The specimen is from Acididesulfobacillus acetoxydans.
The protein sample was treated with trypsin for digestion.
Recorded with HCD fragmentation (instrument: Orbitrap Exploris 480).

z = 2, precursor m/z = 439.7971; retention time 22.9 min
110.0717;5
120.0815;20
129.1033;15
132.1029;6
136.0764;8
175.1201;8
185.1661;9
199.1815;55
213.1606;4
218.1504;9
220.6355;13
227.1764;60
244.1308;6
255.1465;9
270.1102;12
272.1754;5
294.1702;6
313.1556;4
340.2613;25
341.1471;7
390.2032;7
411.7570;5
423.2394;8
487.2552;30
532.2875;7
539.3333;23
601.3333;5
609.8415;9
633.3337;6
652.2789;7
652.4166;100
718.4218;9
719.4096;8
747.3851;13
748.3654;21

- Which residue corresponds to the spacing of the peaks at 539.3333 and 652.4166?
  The spacing comes out at 113.0833. That corresponds to leucine or isoleucine (L/I), residue mass 113.0841.

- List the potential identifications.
  LILVPAPR 0.99

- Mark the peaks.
  175.1201 is y(1); 185.1661 is int LV-CO; 199.1815 is a(2); 213.1606 is int LV; 220.6355 is y(4)++; 227.1764 is b(2); 255.1465 is y(2)-NH3; 272.1754 is y(2); 340.2613 is b(3); 423.2394 is y(4)-NH3; 539.3333 is y(5); 652.4166 is y(6)

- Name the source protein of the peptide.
  Restriction endonuclease type II-like (DEACI_1075, A0A8S0WEW8), residues 33 to 40.